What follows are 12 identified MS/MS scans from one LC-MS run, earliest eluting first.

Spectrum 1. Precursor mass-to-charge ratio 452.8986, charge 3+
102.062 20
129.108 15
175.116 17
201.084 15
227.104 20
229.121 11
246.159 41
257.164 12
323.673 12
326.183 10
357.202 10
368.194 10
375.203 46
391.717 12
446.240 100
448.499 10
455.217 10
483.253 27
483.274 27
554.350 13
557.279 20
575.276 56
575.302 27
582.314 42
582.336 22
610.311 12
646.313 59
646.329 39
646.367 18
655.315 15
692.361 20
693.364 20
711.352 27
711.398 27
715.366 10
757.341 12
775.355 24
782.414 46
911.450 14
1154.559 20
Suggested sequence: AGKPEVEAEAEAR
ID confidence: very high
Other contenders: none found
Precursor error: +4.3 ppm | Cleavages seen: 9 of 12
Assigned peaks:
175.116  y1
246.159  y2
375.203  y3
446.240  y4
575.276  y5
646.313  y6
323.673  y6^2
775.355  y7
257.164  b3
483.253  b5
582.314  b6
711.352  b7
782.414  b8
391.717  b8^2
911.450  b9
229.121  y2-17
357.202  y3-18
557.279  y5-18
757.341  y7-18
693.364  b7-18
201.084  EA internal
227.104  PE internal
455.217  PEVE internal

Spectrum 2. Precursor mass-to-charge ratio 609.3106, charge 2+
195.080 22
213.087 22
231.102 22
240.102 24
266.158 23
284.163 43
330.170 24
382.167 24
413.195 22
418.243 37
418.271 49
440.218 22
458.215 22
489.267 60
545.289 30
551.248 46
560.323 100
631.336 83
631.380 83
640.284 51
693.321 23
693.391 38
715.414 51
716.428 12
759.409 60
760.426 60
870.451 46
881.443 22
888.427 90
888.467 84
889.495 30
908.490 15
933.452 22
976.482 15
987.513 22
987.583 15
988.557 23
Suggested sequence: ETVEQAAAATAR
ID confidence: very high
Other contenders: none found
Precursor error: +1.5 ppm | Cleavages seen: 7 of 11
Assigned peaks:
418.243  y4
489.267  y5
560.323  y6
631.336  y7
759.409  y8
888.467  y9
987.513  y10
231.102  b2
330.170  b3
870.451  y9-18
213.087  b2-18
640.284  b6-18

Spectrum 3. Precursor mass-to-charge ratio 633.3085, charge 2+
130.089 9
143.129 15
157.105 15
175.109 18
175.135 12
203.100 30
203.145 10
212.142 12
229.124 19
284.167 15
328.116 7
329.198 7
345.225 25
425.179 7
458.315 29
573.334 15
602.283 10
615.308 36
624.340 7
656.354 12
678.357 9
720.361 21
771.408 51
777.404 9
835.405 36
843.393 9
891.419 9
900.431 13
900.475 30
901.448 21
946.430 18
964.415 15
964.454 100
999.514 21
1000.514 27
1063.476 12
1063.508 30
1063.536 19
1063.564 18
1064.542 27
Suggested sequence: TTVEDM(ox)DIAVR
ID confidence: very high
Other contenders: none found
Precursor error: +4.4 ppm | Cleavages seen: 7 of 10
Assigned peaks:
345.225  y3
458.315  y4
573.334  y5
720.361  y6
835.405  y7
964.454  y8
1063.508  y9
203.100  b2
157.105  y1-18
771.408  y7-64
900.431  y8-64
946.430  y8-18
999.514  y9-64
284.167  b3-18
175.109  a2

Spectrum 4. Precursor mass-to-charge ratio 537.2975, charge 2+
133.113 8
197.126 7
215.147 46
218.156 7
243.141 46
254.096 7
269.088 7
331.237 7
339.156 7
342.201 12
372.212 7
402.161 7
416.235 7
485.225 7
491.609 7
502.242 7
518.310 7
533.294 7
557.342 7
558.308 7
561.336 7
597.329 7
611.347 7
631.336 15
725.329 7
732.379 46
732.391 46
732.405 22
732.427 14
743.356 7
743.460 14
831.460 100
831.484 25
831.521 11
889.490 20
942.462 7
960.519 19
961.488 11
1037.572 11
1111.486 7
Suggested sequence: LEVTNGELAK
ID confidence: very high
Other contenders: none found
Precursor error: +3.7 ppm | Cleavages seen: 6 of 9
Assigned peaks:
218.156  y2
331.237  y3
631.336  y6
732.391  y7
831.460  y8
416.235  y8^2
960.519  y9
243.141  b2
342.201  b3
743.356  b7
942.462  y9-18
725.329  b7-18
215.147  a2
402.161  TNGE internal

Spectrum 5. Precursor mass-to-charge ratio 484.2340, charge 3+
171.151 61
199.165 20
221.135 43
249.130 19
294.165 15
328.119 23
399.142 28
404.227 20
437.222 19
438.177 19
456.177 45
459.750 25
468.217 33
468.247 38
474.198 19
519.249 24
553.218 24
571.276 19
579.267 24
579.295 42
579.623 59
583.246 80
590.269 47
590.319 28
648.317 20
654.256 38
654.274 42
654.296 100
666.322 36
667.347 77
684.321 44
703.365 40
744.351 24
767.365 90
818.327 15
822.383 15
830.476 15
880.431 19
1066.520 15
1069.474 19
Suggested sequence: ESEAGPLIADSM(ox)SK
ID confidence: high
Other contenders: none found
Precursor error: +9.9 ppm | Cleavages seen: 6 of 13
Assigned peaks:
468.217  y4
583.246  y5
654.274  y6
767.365  y7
880.431  y8
474.198  b5
684.321  b7
519.249  y5-64
703.365  y7-64
328.119  b3-18
399.142  b4-18
456.177  b5-18
553.218  b6-18
666.322  b7-18

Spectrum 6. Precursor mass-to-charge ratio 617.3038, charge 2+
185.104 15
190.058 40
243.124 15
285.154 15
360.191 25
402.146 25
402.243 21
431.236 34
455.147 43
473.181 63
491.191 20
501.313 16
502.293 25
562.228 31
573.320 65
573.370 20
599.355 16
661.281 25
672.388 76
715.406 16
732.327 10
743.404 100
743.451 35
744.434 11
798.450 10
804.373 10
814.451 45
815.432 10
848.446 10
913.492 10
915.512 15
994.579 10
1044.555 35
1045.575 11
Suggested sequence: (ac)-M(ox)ETAAVAAAGAGR
ID confidence: very high
Other contenders: none found
Precursor error: +9.0 ppm | Cleavages seen: 9 of 12
Assigned peaks:
360.191  y4
431.236  y5
502.293  y6
573.320  y7
672.388  y8
743.404  y9
814.451  y10
915.512  y11
1044.555  y12
190.058  b1
491.191  b4
562.228  b5
661.281  b6
732.327  b7
243.124  y6-17^2
402.146  b3-18
473.181  b4-18
1045.575  y12 isotope

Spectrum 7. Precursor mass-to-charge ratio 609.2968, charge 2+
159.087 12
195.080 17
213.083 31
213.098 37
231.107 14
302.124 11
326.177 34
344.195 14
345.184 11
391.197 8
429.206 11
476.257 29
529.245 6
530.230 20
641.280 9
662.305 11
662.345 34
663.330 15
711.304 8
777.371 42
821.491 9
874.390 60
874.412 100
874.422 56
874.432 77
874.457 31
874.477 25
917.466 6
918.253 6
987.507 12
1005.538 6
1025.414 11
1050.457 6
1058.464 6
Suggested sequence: ETLPDWNQSK
ID confidence: very high
Other contenders: none found
Precursor error: +5.4 ppm | Cleavages seen: 5 of 9
Assigned peaks:
476.257  y4
662.345  y5
777.371  y6
874.412  y7
987.507  y8
231.107  b2
344.195  b3
345.184  y3-17
429.206  y7-17^2
213.083  b2-18
326.177  b3-18
302.124  DW internal
641.280  PDWNQ internal

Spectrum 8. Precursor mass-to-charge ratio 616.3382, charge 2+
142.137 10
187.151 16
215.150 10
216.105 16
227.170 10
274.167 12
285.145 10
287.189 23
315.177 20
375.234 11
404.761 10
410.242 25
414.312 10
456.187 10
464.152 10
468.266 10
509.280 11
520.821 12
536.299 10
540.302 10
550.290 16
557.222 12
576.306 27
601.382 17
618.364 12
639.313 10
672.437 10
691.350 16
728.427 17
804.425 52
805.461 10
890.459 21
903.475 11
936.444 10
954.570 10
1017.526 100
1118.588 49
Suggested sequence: ITGGVLDSNSLR
ID confidence: very high
Other contenders: none found
Precursor error: +4.1 ppm | Cleavages seen: 7 of 11
Assigned peaks:
375.234  y3
576.306  y5
691.350  y6
804.425  y7
903.475  y8
1017.526  y10
509.280  y10^2
1118.588  y11
410.242  b5-18
187.151  a2

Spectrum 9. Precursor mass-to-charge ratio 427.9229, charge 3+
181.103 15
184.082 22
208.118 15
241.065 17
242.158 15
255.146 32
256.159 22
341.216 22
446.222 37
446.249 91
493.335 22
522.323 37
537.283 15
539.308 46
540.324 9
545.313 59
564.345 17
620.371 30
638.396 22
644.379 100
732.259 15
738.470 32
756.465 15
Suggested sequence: LGAVPTVVVSSPR
ID confidence: very high
Other contenders: none found
Precursor error: +1.3 ppm | Cleavages seen: 6 of 12
Assigned peaks:
446.249  y4
545.313  y5
644.379  y6
242.158  b3
341.216  b4
539.308  b6
638.396  b7
255.146  y2-17
620.371  b7-18

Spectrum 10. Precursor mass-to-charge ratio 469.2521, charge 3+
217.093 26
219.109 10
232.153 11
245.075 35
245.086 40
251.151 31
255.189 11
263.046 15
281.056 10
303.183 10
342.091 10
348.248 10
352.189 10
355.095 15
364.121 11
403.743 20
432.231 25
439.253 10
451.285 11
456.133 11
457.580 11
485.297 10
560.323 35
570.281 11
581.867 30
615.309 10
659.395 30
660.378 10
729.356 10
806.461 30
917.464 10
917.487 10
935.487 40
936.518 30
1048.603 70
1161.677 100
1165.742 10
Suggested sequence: DEIIEFVKEAGR
ID confidence: very high
Other contenders: none found
Precursor error: +6.8 ppm | Cleavages seen: 9 of 11
Assigned peaks:
232.153  y2
303.183  y3
432.231  y4
560.323  y5
659.395  y6
806.461  y7
403.743  y7^2
935.487  y8
1048.603  y9
1161.677  y10
245.075  b2
917.487  y8-18
729.356  b6-18
217.093  a2

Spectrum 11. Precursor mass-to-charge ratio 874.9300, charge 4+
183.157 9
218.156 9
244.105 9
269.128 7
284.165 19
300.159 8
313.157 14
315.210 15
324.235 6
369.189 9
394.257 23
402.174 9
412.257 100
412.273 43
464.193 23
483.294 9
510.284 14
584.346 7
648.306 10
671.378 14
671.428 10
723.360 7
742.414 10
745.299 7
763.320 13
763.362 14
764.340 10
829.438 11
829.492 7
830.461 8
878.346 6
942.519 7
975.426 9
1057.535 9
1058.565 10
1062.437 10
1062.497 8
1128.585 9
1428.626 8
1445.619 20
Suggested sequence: ALDPNHDPDSPTNAAGASANEPLLADLSASTAPPAK
ID confidence: high
Other contenders: none found
Precursor error: +4.4 ppm | Cleavages seen: 17 of 35 | From protein: Outer envelope membrane protein 7 (Zm00014a_011716, A0A8J8Y4X2)
Assigned peaks:
218.156  y2
315.210  y3
412.257  y4
483.294  y5
584.346  y6
671.378  y7
742.414  y8
829.438  y9
942.519  y10
1057.535  y11
1128.585  y12
300.159  b3
648.306  b6
763.320  b7
975.426  b9
1062.437  b10
1445.619  b14
284.165  y6-17^2
745.299  b7-18
1428.626  b14-17
313.157  PTN internal
464.193  DPNH internal

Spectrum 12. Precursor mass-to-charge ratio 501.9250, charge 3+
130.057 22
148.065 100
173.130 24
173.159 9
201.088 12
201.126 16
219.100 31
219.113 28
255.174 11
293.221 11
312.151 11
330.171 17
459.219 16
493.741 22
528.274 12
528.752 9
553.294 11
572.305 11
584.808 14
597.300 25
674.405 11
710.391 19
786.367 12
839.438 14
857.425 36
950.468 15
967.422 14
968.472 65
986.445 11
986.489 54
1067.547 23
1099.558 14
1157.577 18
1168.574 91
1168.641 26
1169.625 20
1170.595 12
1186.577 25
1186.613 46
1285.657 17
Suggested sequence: SLEEIERELSVAE
ID confidence: very high
Other contenders: none found
Precursor error: +4.5 ppm | Cleavages seen: 10 of 12
Assigned peaks:
148.065  y1
219.100  y2
201.126  b2
330.171  b3
459.219  b4
572.305  b5
857.425  b7
986.489  b8
493.741  b8^2
1099.558  b9
1186.577  b10
1285.657  b11
201.088  y2-18
1157.577  y10-17
312.151  b3-18
839.438  b7-18
968.472  b8-18
1168.574  b10-18
1169.625  b10-17
584.808  b10-18^2
173.130  a2

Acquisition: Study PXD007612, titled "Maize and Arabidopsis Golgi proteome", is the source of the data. The study covers Arabidopsis thaliana and Zea mays. The study compares the proteomes of ER and Golgi membranes isolated by flotation centrifugation from etiolated maize coleoptiles and young Arabidopsis leaves, focusing on cell wall synthesis enzymes. Maize Golgi membranes were further separated by free-flow electrophoresis into fractions to examine how the proteins are distributed across them. The digest was prepared with trypsin. Mass spectrometer used: TripleTOF 5600.